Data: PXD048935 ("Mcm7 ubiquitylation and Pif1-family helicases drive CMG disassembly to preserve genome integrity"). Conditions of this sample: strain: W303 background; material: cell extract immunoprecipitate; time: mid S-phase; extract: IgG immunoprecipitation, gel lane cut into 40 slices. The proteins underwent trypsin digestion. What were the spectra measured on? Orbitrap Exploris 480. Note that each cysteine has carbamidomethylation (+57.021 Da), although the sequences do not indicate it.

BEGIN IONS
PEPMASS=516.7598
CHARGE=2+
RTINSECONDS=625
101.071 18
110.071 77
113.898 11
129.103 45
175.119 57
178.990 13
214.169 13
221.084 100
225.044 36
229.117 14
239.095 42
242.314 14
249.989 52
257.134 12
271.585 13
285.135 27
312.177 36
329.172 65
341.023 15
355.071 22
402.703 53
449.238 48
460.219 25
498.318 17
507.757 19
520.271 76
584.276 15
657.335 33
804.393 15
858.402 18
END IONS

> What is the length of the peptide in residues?
8 amino acid residues.

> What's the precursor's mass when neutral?
Taking the proton mass 1.00728 off the m/z and then multiplying by 2 gives 1031.505 Da.

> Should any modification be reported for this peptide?
None to report.

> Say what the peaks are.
[(175.119, "y1+"), (312.177, "y2+"), (449.238, "y3+"), (520.271, "y4+"), (657.335, "y5+"), (329.172, "y5++"), (804.393, "y6+"), (402.703, "y6++"), (460.219, "y7++"), (229.117, "b2+"), (584.276, "b5+"), (858.402, "b7+"), (507.757, "p-H2O++"), (285.135, "int(FH)"), (110.071, "Imm-H")]

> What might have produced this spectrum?
1) LDFHAHHR - 99%

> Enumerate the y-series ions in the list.
y1, y2, y3, y4, y5, y6 and y7.